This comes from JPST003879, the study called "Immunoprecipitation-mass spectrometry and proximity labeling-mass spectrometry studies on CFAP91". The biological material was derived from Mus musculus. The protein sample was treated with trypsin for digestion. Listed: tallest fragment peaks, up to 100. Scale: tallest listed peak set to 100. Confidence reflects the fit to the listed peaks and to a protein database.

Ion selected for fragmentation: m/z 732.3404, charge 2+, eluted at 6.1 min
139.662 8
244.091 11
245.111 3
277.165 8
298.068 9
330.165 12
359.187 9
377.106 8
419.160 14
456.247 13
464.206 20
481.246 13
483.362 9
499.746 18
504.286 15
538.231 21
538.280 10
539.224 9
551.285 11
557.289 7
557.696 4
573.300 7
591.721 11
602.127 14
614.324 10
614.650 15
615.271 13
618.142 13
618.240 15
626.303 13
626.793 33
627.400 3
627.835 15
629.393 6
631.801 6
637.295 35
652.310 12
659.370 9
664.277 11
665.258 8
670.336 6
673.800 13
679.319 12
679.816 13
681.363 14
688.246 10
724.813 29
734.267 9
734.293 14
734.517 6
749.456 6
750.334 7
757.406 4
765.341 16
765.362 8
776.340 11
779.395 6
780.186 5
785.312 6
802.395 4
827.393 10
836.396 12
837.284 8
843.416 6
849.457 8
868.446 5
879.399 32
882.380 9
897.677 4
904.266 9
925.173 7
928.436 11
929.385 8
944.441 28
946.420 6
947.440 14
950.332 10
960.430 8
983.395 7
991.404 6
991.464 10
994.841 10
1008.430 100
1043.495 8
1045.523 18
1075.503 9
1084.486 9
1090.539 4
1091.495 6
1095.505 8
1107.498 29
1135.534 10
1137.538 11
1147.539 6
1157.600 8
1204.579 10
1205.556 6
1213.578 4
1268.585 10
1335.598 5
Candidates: {"(+57.02)-ADIVENQVM(+15.99)DTR": "medium", "AD(+57.02)IVENQVM(+15.99)DTR": "very low"}
The fragments leave the site open.
Protein match: Glutathione S-transferase Mu 1 (Gstm1, P10649); Residues: 97-108
Assignments under the best match: b2 = 244.091, b4 = 456.247, y4 = 538.231, y5-CH4SO = 573.300, y5 = 637.295, y6 = 765.362, b7 = 827.393, y7 = 879.399, y8-CH4SO = 944.441, y8-NH3 = 991.404, y8 = 1008.430, y9 = 1107.498, y11 = 1335.598